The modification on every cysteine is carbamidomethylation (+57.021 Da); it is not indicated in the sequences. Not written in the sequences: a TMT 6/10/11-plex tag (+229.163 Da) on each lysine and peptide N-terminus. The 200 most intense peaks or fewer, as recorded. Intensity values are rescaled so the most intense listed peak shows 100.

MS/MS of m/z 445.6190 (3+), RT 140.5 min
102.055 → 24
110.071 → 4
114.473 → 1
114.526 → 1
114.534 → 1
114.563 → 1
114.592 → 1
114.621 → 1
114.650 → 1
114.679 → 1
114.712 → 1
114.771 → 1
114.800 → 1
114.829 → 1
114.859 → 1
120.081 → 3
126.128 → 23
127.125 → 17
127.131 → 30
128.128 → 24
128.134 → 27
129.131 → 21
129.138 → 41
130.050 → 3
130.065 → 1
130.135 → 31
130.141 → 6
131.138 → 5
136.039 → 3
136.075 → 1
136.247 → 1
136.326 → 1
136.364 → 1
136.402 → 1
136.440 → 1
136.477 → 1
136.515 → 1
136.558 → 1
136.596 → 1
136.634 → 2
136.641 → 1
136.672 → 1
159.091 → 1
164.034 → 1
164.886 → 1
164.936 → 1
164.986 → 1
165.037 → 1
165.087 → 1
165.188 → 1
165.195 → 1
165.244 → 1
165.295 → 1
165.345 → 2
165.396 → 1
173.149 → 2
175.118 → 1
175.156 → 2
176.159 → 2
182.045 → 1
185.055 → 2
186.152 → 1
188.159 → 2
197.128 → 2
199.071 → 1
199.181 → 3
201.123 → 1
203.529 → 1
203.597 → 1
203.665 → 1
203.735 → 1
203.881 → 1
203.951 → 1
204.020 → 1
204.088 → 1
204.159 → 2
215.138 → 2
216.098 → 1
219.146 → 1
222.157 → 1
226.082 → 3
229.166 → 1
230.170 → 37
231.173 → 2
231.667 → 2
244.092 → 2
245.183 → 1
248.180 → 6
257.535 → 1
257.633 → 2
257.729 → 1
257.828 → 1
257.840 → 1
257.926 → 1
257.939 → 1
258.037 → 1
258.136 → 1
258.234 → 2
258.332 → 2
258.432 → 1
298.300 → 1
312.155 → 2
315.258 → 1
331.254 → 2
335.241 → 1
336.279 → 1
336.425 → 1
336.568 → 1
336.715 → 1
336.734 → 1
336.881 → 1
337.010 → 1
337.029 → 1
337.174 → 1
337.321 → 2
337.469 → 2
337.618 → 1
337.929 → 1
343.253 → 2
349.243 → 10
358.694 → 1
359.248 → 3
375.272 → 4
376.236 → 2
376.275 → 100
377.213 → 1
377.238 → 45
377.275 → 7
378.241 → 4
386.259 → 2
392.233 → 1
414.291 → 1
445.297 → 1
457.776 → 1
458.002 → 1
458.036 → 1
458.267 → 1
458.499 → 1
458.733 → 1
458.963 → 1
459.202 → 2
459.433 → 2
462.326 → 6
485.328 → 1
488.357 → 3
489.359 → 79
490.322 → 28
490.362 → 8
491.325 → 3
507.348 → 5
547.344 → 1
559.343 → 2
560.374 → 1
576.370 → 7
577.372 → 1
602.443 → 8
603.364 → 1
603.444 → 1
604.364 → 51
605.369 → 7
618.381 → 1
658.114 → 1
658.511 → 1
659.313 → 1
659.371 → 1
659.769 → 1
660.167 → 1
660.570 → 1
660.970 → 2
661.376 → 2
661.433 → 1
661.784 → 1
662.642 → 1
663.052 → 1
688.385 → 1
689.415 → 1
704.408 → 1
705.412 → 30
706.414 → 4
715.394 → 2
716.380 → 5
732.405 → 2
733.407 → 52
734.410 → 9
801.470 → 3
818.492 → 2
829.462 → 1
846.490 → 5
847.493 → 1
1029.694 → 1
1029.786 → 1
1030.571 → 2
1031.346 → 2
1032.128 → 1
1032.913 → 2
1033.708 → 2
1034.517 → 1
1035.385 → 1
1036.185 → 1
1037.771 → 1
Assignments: 102.055 = E immonium | 120.081 = F immonium | 126.128 = reporter | 127.125 = reporter | 127.131 = reporter | 128.128 = reporter | 128.134 = reporter | 129.131 = reporter | 129.138 = reporter | 130.135 = reporter | 130.141 = reporter | 131.138 = reporter | 216.098 = internal NE-CO | 226.082 = internal NE-H2O | 230.170 = whole tag | 231.173 = whole tag iso1 | 244.092 = internal NE | 245.183 = y2++ | 349.243 = a1 | 359.248 = y1-NH3 | 376.275 = y1 | 377.238 = b1 | 377.275 = y1 iso1 | 378.241 = b1 iso1 | 462.326 = a2 | 489.359 = y2 | 490.322 = b2 | 490.362 = y2 iso1 | 491.325 = b2 iso1 | 576.370 = a3 | 577.372 = a3 iso1 | 602.443 = y3 | 603.444 = y3 iso1 | 604.364 = b3 | 605.369 = b3 iso1 | 705.412 = a4 | 706.414 = a4 iso1 | 715.394 = b4-H2O | 716.380 = b4-NH3 | 733.407 = b4 | 734.410 = b4 iso1 | 818.492 = a5 | 829.462 = b5-NH3 | 846.490 = b5 | 847.493 = b5 iso1
Potential peptides:
1. FLNELIK	80%
2. FLNELLK	20%
Neutral mass: 1333.835 Da

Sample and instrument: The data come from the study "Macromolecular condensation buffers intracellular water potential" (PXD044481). Species: Mus musculus. The proteins underwent trypsin digestion. Mass spectrometer Q Exactive, fragmentation HCD.